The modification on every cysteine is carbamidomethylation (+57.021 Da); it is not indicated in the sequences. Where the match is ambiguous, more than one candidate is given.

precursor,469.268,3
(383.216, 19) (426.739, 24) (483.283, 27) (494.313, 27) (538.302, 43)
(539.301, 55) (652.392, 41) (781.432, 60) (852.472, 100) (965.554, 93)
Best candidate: AQLQLAEIK(+27.99)HAR, probability 90%
Modifications: formylation on K9; Theoretical neutral mass: 1404.7837 Da; Explained intensity: 94%; Cleavages seen: 6 of 11; Residues whose order the peaks leave open: A1-Q4, H10-R12
Identified fragments:
m/z 383.216: y3
m/z 426.739: y7²⁺
m/z 483.283: y8²⁺
m/z 538.302: y9-H2O²⁺
m/z 539.301: y4
m/z 652.392: y5
m/z 781.432: y6
m/z 852.472: y7
m/z 965.554: y8

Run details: Taxonomy: Arabidopsis thaliana. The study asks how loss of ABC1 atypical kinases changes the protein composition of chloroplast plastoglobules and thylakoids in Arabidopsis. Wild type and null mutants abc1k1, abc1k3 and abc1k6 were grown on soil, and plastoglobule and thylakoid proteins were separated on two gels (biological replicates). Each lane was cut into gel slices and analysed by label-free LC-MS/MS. Sample details: strain: Col-0; time: 2.5 weeks growth; medium: soil, 16 hour photoperiod. Protein digestion was performed with trypsin. The data come from Q Exactive.